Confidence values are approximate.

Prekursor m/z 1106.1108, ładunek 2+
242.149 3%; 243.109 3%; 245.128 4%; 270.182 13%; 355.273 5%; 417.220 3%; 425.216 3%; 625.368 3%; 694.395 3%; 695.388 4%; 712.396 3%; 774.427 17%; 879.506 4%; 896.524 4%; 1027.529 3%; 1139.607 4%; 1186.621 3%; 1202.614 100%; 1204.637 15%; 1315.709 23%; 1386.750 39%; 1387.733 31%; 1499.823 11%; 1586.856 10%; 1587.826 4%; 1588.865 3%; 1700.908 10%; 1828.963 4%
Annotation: 417.220 y3; 774.427 y6; 1202.614 y10; 1315.709 y11; 1386.750 y12; 1499.823 y13; 1586.856 y14; 1700.908 y15; 1828.963 y16; 270.182 b3; 625.368 b6; 712.396 b7; 896.524 b9; 694.395 b7-18; 879.506 b9-17; 242.149 int. IQ; 243.109 int. QN; 245.128 int. PF
Interpretation: VGLIQNSIALPTTEPFLNQR
Confidence: high
Alternatives: -
Mass error: +0.5 ppm
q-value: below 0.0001
Protein's organism: Solanum lycopersicum
Observed mass: 2210.207 Da
Residues whose order the peaks leave open: V1-L3, P11-E14, P15-L17, N18-R20

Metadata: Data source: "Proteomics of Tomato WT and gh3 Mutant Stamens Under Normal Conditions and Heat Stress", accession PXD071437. Organism(s): Solanum lycopersicum. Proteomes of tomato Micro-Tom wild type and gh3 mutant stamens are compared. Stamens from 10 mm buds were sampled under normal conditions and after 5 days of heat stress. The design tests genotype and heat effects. Recorded for this sample: strain: Micro-Tom; material: stamens from 10 mm floral buds. The digesting enzyme was trypsin. Instrument: Q Exactive.